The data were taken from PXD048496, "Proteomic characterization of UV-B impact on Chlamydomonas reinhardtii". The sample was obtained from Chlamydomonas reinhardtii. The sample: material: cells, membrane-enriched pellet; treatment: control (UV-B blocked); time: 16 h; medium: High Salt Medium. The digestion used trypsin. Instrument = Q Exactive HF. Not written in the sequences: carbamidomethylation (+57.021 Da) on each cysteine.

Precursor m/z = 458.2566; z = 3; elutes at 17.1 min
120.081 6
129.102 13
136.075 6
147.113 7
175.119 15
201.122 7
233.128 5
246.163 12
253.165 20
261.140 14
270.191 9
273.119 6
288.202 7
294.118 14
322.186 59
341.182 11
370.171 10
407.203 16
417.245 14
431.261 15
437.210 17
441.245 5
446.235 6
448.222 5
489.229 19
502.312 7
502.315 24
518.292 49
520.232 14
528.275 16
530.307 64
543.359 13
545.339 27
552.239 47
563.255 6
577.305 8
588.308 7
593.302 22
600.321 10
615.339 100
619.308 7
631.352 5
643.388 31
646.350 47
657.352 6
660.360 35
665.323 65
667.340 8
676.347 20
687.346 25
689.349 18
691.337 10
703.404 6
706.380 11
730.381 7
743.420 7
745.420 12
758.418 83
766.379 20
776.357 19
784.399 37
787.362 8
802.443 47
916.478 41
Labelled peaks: 147.11 (y1), 431.26 (y4), 518.29 (y5), 615.34 (y6), 270.19 (b2), 530.31 (b4), 643.39 (b5), 758.42 (b6), 129.10 (y1-H2O), 253.17 (b2-NH3), 175.12 (b3-H2O++), 502.31 (a4), 273.12 (int SGQ), 370.17 (int PSGQ), 489.23 (int PYLD), 136.08 (imm(Y))
Proposed sequence: LRPYLDPSGQVK 99%
Elemental formula: C62H101N17O18
Theoretical neutral mass: 1371.7510 Da
Precursor error: -2.2 ppm
Explained intensity: 35%
Cleavages seen: 7 of 11
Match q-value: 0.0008
Protein match: Putative aquaporin (CHLRE_12g549300v5, Q5VLJ9)
Position in protein: 63-74
Protein's organism: Chlamydomonas reinhardtii
Observed mass: 1371.748 Da
Residues whose order the peaks leave open: L1-R2, P3-Y4, G9-V11